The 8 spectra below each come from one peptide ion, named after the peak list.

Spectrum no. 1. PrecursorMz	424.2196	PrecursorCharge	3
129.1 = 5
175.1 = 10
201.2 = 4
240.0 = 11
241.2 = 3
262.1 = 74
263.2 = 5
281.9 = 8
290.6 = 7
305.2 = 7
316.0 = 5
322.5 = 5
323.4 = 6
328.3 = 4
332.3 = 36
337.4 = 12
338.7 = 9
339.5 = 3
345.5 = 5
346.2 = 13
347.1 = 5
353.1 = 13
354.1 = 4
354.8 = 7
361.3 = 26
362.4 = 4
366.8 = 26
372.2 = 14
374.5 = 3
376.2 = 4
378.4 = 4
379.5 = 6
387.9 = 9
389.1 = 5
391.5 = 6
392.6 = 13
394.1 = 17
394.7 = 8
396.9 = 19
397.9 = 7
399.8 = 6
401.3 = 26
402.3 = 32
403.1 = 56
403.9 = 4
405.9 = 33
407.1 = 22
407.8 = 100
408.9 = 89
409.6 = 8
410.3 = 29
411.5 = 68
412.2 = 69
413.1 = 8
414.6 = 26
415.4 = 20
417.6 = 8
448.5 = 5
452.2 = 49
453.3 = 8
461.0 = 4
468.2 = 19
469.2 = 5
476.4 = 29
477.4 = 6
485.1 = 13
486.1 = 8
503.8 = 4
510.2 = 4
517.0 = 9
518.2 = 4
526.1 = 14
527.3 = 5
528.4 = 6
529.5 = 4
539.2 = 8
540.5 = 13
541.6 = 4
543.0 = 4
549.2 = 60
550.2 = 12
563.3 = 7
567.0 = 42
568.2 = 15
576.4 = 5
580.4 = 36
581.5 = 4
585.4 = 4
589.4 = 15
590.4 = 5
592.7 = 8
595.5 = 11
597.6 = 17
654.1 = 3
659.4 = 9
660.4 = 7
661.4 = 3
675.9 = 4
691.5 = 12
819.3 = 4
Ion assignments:
305.2  y3 +SAK
452.2  y4 +F
580.4  y5 +Q
485.1  y9++
549.2  y10++ +K
592.7  y11++ +S
175.1  b2 +SS
528.4  b6
691.5  b7 +Y
346.2  b7++
819.3  b8 +Q
410.3  b8++
372.2  y6++ or a4
453.3  y4 iso1
581.5  y5 iso1
What it could be: {"SSKPAGYQFSAK": "99%"}
Modified residues: none
Chemical formula: C57H87N15O18
Theoretical neutral mass: 1269.6354 Da
Residues the ladder does not order: P4-G6, S10-K12

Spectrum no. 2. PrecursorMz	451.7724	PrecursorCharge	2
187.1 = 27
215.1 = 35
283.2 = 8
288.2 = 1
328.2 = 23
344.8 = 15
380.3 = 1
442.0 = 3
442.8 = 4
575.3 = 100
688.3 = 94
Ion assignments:
575.3  y5
688.3  y6 +L
344.8  y6++
215.1  b2 +TL
328.2  b3 +L
187.1  a2
442.8  precursor-H2O++
What it could be: {"TLLPAM[Oxidation]IK": "90%"}
Modified residues: oxidation on M6
Chemical formula: C41H75N9O11S
Theoretical neutral mass: 901.5307 Da
Residues the ladder does not order: T1-L2, P4-K8

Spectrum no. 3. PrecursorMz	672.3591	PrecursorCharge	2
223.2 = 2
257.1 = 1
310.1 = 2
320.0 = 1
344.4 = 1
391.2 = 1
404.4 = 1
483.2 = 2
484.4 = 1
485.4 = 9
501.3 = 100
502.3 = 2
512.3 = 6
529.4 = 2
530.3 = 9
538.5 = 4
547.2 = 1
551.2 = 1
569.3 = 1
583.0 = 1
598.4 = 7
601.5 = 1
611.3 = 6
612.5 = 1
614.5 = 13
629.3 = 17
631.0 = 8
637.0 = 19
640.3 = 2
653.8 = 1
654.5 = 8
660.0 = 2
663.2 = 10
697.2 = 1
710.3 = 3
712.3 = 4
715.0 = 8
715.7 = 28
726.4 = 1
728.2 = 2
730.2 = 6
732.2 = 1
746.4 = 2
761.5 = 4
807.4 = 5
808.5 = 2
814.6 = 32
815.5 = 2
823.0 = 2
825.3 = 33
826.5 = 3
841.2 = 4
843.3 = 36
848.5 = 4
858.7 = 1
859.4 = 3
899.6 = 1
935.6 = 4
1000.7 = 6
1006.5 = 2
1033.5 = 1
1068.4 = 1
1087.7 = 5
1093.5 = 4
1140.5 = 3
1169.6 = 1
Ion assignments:
501.3  y5
614.5  y6 +I
715.7  y7 +T
814.6  y8 +V
1000.7  y9 +W
1087.7  y10 +S
637.0  y12++ +GQ
530.3  b5
629.3  b6 +V
730.2  b7 +T
843.3  b8 +I
483.2  y5-H2O
512.3  b5-H2O
611.3  b6-H2O
712.3  b7-H2O
825.3  b8-H2O
663.2  precursor-H2O++
612.5  b6-H2O iso1
What it could be: {"AGQSWVTIPGATR": "99%"}
Modified residues: none
Chemical formula: C59H94N18O18
Theoretical neutral mass: 1342.6993 Da
Residues the ladder does not order: G2-Q3, P9-R13

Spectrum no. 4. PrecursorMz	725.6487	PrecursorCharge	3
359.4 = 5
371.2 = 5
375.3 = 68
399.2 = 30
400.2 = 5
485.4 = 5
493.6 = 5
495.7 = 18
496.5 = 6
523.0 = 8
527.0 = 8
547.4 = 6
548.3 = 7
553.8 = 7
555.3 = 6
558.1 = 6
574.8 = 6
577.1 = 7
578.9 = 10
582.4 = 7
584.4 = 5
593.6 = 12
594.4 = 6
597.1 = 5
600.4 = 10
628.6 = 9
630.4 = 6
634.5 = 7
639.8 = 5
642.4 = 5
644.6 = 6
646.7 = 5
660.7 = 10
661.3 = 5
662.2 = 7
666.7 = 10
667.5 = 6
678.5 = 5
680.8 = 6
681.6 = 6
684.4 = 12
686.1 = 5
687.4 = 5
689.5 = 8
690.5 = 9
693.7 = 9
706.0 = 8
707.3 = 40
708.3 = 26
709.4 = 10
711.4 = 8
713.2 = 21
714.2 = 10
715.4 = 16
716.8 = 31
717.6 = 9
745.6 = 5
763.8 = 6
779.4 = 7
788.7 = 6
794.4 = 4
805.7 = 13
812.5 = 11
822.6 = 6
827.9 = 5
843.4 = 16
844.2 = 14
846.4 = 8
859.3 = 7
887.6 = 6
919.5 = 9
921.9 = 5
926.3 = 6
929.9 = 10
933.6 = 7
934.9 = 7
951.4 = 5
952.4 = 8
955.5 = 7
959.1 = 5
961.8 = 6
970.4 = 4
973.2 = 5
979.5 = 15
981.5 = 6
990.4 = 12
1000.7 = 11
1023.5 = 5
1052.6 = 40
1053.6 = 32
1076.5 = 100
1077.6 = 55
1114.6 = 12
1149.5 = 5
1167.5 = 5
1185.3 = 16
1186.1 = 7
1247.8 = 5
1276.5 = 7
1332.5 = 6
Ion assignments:
485.4  y3 +FYR
600.4  y4 +D
715.4  y5 +D
843.4  y6 +Q
990.4  y7 +F
495.7  y7++
952.4  y15++
951.4  b9
1114.6  b10 +Y
1185.3  b11 +A
593.6  b11++
1332.5  b12 +F
666.7  b12++
919.5  b16++
1000.7  b17++ +Y
707.3  a7
What it could be: {"VATGQYDSEYAFQDDFYR": "90%"}
Modified residues: none
Chemical formula: C98H131N23O34
Theoretical neutral mass: 2173.9229 Da
Residues the ladder does not order: V1-T3, G4-E9

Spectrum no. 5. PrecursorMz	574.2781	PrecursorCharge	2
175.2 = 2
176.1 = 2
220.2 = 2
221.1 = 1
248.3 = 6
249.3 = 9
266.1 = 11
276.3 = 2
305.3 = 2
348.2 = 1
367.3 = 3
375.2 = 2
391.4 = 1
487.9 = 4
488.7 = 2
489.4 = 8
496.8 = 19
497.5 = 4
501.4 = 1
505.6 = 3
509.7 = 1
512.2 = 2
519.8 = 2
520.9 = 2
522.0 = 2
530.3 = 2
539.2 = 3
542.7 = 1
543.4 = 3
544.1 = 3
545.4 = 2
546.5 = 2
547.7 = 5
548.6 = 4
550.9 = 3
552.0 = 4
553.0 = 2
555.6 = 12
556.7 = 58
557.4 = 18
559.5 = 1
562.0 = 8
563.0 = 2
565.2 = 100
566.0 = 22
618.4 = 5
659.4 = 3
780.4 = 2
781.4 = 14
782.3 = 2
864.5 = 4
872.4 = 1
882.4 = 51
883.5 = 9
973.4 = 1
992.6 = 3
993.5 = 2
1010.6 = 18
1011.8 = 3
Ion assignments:
489.4  y4
618.4  y5 +E
781.4  y6 +Y
882.4  y7 +T
1010.6  y8 +Q
266.1  b2 +HQ
367.3  b3 +T
530.3  b4 +Y
659.4  b5 +E
864.5  y7-H2O
992.6  y8-H2O
496.8  y8-H2O++
248.3  b2-H2O
249.3  b2-NH3
565.2  precursor-H2O++
782.3  y6 iso1
883.5  y7 iso1
1011.8  y8 iso1
What it could be: {"HQTYENVTR": "99%"}
Modified residues: none
Chemical formula: C48H74N16O17
Theoretical neutral mass: 1146.5418 Da
Residues the ladder does not order: N6-R9

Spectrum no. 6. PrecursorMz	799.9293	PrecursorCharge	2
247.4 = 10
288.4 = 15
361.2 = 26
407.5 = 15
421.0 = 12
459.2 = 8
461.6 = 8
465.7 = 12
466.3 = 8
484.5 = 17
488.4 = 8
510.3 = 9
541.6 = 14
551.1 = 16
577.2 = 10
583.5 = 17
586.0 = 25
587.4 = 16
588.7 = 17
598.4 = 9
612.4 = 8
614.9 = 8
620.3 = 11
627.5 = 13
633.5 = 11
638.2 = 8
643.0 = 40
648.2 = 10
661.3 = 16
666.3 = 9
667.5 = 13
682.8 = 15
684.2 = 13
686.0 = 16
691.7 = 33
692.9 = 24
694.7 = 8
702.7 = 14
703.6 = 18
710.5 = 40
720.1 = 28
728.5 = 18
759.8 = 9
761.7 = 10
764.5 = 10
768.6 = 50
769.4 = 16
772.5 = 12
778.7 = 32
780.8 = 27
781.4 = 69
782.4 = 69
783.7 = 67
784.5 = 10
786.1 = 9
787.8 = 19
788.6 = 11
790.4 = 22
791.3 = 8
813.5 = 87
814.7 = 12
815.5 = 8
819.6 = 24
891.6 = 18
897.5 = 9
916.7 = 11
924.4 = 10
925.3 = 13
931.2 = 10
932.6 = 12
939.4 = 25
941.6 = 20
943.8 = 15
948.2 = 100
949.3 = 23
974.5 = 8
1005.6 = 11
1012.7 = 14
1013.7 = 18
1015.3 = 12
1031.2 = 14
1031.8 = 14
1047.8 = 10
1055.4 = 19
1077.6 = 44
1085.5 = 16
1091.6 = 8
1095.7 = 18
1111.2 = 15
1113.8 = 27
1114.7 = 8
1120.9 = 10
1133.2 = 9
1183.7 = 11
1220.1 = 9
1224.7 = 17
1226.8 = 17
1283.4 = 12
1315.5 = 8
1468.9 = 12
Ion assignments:
488.4  y5
932.6  y9
1315.5  y13
667.5  b7
What it could be: {"GLLNAVVIDESAANGR": "90%"}
Modified residues: none
Chemical formula: C67H115N21O24
Theoretical neutral mass: 1597.8424 Da
Residues the ladder does not order: G1-L3, N4-V7, I8-S11, A12-R16

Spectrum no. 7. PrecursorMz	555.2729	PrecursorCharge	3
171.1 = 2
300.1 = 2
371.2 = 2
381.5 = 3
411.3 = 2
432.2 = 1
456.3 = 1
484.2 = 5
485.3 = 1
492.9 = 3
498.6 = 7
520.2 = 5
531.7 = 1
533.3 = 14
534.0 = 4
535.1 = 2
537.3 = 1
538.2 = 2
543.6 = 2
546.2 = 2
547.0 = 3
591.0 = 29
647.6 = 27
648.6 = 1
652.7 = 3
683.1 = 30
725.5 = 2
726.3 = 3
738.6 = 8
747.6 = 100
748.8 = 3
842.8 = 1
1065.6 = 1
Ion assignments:
533.3  y10++
591.0  y11++ +D
647.6  y12++ +L
683.1  y13++ +A
747.6  y14++ +E
498.6  y14+++
171.1  b2 +AV
300.1  b3 +E
371.2  b4 +A
484.2  b5 +L
485.3  b5 iso1
What it could be: {"AVEALDPDAAAEAHQR": "90%"}
Modified residues: none
Chemical formula: C69H110N22O26
Theoretical neutral mass: 1662.7962 Da
Residues the ladder does not order: A1-V2, P7-R16

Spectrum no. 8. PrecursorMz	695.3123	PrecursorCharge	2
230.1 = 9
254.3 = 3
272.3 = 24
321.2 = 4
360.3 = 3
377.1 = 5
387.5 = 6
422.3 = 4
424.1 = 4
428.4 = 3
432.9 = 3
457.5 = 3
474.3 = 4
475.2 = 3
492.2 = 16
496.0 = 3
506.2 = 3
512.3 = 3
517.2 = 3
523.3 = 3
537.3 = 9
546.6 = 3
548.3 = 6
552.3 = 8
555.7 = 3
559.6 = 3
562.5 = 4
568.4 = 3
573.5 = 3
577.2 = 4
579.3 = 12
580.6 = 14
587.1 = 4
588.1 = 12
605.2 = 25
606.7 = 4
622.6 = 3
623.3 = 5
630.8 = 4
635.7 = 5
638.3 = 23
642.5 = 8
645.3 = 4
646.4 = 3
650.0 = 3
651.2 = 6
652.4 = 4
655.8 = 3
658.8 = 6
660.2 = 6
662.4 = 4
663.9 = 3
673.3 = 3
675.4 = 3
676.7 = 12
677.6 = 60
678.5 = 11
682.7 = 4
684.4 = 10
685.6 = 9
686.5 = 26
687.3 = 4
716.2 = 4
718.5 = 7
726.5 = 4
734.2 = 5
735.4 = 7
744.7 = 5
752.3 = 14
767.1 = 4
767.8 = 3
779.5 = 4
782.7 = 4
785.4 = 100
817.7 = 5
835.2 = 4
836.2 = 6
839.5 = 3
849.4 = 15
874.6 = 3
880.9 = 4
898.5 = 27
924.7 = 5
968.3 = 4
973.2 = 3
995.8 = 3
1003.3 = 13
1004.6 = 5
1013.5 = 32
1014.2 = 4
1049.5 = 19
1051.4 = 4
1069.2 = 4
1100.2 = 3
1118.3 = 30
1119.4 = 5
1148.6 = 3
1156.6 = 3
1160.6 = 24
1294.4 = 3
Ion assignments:
321.2  y3 +SSK
422.3  y4 +T
537.3  y5 +D
638.3  y6 +T
785.4  y7 +F
898.5  y8 +I
1013.5  y9 +D
1160.6  y10 +F
230.1  b2 +DN
377.1  b3 +F
492.2  b4 +D
605.2  b5 +I
752.3  b6 +F
1156.6  b10
474.3  b4-H2O
734.2  b6-H2O
735.4  b6-NH3
1051.4  b9-H2O
577.2  a5
686.5  precursor-H2O++
What it could be: {"DNFDIFTDTSSK": "99%"}
Modified residues: none
Chemical formula: C60H88N14O24
Theoretical neutral mass: 1388.6096 Da
Residues the ladder does not order: D1-N2, S11-K12

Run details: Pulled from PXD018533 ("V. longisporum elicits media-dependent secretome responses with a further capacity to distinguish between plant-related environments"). This sample is of Verticillium longisporum origin. Supernatant proteins precipitated with TCA/acetone, separated by 12% SDS-PAGE, lanes cut into ten slices, in-gel trypsin digestion; C18 PepMap nano-LC with LTQ Velos Pro MS/MS; Proteome Discoverer Sequest/Mascot search, spectral counting. Sample details: strain: Vl43; material: culture supernatant (exoproteome); medium: simulated xylem medium; time: 4 days in test medium after 4 days pre-culture. Digested with trypsin. The spectra come from LTQ Orbitrap Velos, and fragmentation was by CID. Fragment masses are of low resolution, good to about 0.5 m/z.